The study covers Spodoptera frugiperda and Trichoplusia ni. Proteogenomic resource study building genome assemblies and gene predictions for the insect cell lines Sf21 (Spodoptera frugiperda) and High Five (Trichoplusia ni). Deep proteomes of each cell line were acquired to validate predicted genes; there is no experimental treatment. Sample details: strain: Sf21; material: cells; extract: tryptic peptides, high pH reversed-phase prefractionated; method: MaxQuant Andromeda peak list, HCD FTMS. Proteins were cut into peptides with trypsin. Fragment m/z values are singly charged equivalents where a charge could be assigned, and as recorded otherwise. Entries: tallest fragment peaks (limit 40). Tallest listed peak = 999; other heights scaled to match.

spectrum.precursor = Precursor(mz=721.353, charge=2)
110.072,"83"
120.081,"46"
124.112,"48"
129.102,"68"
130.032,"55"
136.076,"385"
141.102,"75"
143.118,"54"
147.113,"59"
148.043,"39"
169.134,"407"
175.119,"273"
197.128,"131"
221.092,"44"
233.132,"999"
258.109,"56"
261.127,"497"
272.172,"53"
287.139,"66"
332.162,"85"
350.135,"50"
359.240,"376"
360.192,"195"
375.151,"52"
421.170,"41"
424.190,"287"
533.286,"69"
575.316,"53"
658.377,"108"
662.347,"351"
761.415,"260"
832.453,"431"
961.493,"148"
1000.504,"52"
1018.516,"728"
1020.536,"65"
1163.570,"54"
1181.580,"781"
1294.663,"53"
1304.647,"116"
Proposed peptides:
#1 M(+15.99)LYGEAVSTDAIR, probable
#2 M(+15.99)IYGEAVSTDAIR, unlikely
Chemical formula: C61H100N16O22S; Calculated mass: 1440.6919 Da; Intensity explained: 81%
Interpreted peaks for the first candidate: 175.119 (y1) | 359.240 (y3) | 575.316 (y5) | 662.347 (y6) | 761.415 (y7) | 832.453 (y8) | 961.493 (y9) | 1018.516 (y10) | 1181.580 (y11) | 1294.663 (y12) | 261.127 (b2) | 424.190 (b3) | 1000.504 (y10-H2O) | 1163.570 (y11-H2O) | 197.128 (b2-CH4SO) | 360.192 (b3-CH4SO) | 233.132 (a2) | 221.092 (int YG) | 258.109 (int GEA) | 350.135 (int YGE) | 375.151 (int STDA) | 421.170 (int YGEA) | 136.076 (imm Y)